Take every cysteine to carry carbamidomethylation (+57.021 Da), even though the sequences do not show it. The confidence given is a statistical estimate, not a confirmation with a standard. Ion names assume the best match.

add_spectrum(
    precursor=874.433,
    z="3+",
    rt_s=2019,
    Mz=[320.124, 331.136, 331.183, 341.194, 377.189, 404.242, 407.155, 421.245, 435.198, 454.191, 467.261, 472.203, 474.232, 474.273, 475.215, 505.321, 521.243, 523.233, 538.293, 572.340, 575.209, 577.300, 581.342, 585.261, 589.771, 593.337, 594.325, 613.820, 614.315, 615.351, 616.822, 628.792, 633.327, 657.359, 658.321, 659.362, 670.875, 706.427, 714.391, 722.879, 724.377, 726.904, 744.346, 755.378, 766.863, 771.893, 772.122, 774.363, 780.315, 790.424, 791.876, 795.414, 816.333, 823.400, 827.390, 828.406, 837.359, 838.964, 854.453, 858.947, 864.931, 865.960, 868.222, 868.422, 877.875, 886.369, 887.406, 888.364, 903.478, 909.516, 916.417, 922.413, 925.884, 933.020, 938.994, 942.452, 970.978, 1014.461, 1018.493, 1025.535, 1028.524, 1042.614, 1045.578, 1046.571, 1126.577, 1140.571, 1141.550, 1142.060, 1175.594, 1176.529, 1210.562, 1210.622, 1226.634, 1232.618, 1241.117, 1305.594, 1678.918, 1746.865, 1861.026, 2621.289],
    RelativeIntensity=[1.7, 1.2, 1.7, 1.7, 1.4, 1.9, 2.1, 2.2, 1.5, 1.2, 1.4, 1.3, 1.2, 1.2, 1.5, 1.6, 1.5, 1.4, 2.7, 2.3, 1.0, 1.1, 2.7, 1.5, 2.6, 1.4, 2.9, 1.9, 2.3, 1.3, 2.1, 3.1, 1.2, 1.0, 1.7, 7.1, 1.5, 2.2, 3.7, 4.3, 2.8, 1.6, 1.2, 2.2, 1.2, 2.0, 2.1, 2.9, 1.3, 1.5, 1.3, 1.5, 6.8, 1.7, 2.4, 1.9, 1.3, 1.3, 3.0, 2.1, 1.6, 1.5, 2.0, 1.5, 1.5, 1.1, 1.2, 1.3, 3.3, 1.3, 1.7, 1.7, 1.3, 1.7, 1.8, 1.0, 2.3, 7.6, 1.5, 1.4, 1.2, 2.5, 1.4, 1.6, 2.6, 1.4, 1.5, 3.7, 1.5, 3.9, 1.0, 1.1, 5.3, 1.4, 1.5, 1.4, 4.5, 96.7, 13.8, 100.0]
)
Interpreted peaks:
mz,ion
341.194,y3
585.261,y5
816.333,y7
1014.461,y9
1305.594,y12
774.363,y14++
1175.594,y21++
472.203,b5
594.325,b11++
722.879,b14++
903.478,b17++
938.994,b18++
454.191,b5-H2O
795.414,b15-H2O++
868.422,p-H2O+++
Candidates:
1) AAEAEVLRPHLEGAYVVACDEHGK | 90%
Formula: C113H177N33O37S; Share of listed intensity explained: 10%; Cleavages seen: 11 of 23; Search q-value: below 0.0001; Protein match: Ribosomal RNA large subunit methyltransferase H (rlmH, Q9A2X3); Taxon: Caulobacter vibrioides; Neutral mass: 2620.277 Da; Order not shown by the fragments: A1-E3, A4-E5, V6-H10, G13-A14, D20-E21, H22-K24

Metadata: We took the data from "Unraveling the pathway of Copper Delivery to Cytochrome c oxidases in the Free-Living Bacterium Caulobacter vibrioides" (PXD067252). Species of origin: Caulobacter vibrioides NA1000. Recorded for this sample: strain: NA1000; material: whole cells. Digestion protease: trypsin. Data acquired on timsTOF Pro.